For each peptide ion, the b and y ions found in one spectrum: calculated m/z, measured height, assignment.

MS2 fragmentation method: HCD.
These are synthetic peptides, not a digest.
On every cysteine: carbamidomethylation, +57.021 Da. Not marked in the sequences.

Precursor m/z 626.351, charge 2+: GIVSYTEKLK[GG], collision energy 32
171.113,529 [b2]
261.156,220 [y1]
270.181,230 [b3]
357.213,100 [b4]
374.240,220 [y2]
439.735,10 [b8^2]
448.248,50 [y6^2]
502.335,280 [y3]
541.298,20 [y8^2]
631.377,250 [y4]
732.425,719 [y5]
878.462,20 [b8]
895.488,470 [y6]
982.520,999 [y7]
991.546,60 [b9]
1081.589,220 [y8]

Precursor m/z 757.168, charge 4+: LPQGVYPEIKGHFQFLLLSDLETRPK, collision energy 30
147.113,61 [y1]
211.144,212 [b2]
244.166,106 [y2]
251.161,15 [y4^2]
339.203,61 [b3]
372.224,121 [y6^2]
396.224,61 [b4]
400.267,61 [y3]
429.738,91 [y7^2]
473.254,151 [y8^2]
495.293,151 [b5]
501.314,333 [y4]
529.796,106 [y9^2]
532.284,151 [b14^3]
581.307,333 [b15^3]
586.338,61 [y10^2]
615.340,15 [y15^3]
619.002,197 [b16^3]
630.357,530 [y5]
634.348,30 [y16^3]
656.696,15 [b17^3]
658.356,182 [b6]
660.359,76 [b12^2]
677.046,15 [y17^3]
694.391,30 [b18^3]
714.741,30 [y18^3]
733.893,30 [b13^2]
743.441,348 [y6]
790.106,91 [y20^3]
797.922,91 [b14^2]
844.460,136 [y21^3]
853.977,45 [y14^2]
858.468,500 [y7]
871.457,288 [b15^2]
884.451,151 [b8]
896.490,121 [y23^3]
922.507,30 [y15^2]
927.999,288 [b16^2]
939.176,30 [y24^3]
945.500,999 [y8]
951.018,121 [y16^2]
971.527,151 [y25^3]
984.541,242 [b17^2]
997.535,61 [b9]
1015.065,76 [y17^2]
1058.584,439 [y9]
1071.607,30 [y18^2]
1171.668,197 [y10]
1184.655,106 [y20^2]
1198.654,45 [b21^2]

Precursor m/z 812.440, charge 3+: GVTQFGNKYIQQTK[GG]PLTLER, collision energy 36
157.097,110 [b2]
175.119,130 [y1]
258.145,50 [b3]
304.162,40 [y2]
364.719,20 [y6^2]
386.203,20 [b4]
417.246,40 [y3]
485.788,30 [y7^2]
518.293,110 [y4]
533.272,10 [b5]
631.377,60 [y5]
728.430,999 [y6]
832.431,30 [b8]
952.023,20 [y15^2]
970.568,160 [y7]
995.495,70 [b9]
1025.558,30 [y16^2]
1071.616,210 [y8]
1108.579,30 [b10]
1199.674,140 [y9]
1327.733,140 [y10]
1440.817,100 [y11]
1603.880,50 [y12]

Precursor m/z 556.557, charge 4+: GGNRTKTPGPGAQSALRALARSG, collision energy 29
358.196,357 [b7^2]
435.233,71 [b9^2]
452.257,571 [y14^3]
503.615,999 [y16^3]
537.297,214 [y17^3]
547.789,71 [b12^2]
600.844,71 [y12^2]
614.337,214 [b6]
629.355,214 [y13^2]
677.881,642 [y14^2]
706.392,571 [y15^2]
715.385,285 [b7]
754.918,571 [y16^2]

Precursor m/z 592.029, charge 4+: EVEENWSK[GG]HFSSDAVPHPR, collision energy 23
229.118,130 [b2]
253.645,599 [y4^2]
272.172,80 [y2]
338.698,40 [y6^2]
358.161,50 [b3]
409.231,80 [y3]
417.207,40 [y11^3]
483.244,30 [y9^2]
506.283,999 [y4]
526.931,90 [y13^3]
556.778,90 [y10^2]
588.957,130 [y14^3]
626.971,220 [y15^3]
669.986,160 [y16^3]
713.000,689 [y17^3]
746.376,50 [y12^2]
789.892,50 [y13^2]
791.416,60 [y7]
845.361,80 [b13^2]
880.879,250 [b14^2]
930.413,90 [b15^2]
965.480,50 [y9]

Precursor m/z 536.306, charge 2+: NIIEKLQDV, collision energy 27
118.086,80 [y1]
228.134,400 [b2]
233.113,90 [y2]
341.218,60 [b3]
361.172,20 [y3]
422.742,50 [y7^2]
474.256,20 [y4]
602.351,100 [y5]
711.440,30 [b6]
731.393,300 [y6]
839.499,50 [b7]
844.477,999 [y7]
954.525,40 [b8]

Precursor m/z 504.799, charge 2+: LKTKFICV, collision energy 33
118.086,130 [y1]
242.186,310 [b2]
278.117,879 [y2]
309.702,10 [b5^2]
343.234,100 [b3]
366.244,30 [b6^2]
391.201,130 [y3]
446.260,120 [b7^2]
448.257,250 [y7^2]
471.329,60 [b4]
538.269,80 [y4]
618.397,240 [b5]
666.364,150 [y5]
731.481,190 [b6]
767.412,999 [y6]
891.512,100 [b7]
895.507,280 [y7]

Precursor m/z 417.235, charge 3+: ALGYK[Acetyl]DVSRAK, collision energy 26
147.113,20 [y1]
185.128,100 [b2]
218.150,10 [y2]
280.679,20 [y5^2]
374.251,10 [y3]
423.246,210 [y7^2]
461.283,90 [y4]
504.777,90 [y8^2]
533.288,999 [y9^2]
560.352,70 [y5]
589.830,110 [y10^2]
675.378,220 [y6]
845.484,110 [y7]